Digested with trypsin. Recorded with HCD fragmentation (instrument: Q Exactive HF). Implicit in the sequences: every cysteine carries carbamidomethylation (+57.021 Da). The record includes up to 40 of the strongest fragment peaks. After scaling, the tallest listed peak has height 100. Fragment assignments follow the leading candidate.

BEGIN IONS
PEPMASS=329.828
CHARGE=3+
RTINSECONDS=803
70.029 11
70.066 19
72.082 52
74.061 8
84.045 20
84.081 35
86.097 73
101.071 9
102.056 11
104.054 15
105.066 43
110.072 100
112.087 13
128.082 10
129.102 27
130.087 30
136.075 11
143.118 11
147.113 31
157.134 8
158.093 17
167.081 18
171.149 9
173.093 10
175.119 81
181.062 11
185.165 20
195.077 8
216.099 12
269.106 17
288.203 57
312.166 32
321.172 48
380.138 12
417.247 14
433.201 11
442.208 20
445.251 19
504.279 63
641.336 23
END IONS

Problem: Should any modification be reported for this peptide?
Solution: Negative.

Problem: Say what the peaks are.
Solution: 84.045 (imm. E-H2O) | 86.097 (imm. L/I) | 101.071 (imm. Q) | 102.056 (imm. E) | 104.054 (imm. M) | 110.072 (imm. H) | 112.087 (imm. R-NH3) | 158.093 (y1-NH3+) | 175.119 (y1+) | 216.099 (b2+) | 269.106 (int. MH) | 288.203 (y2+) | 312.166 (y5-H2O++) | 321.172 (y5++) | 417.247 (y3+) | 442.208 (y7-NH3++) | 504.279 (y4+) | 641.336 (y5+)

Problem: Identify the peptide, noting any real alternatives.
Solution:
1) SQMHSELR [99%]

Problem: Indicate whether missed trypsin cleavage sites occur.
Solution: Missed sites: 0.

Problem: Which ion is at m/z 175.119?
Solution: Ion y1+ is the peak at m/z 175.119: the last residue (R), charge 1+.

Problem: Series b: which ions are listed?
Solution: b2.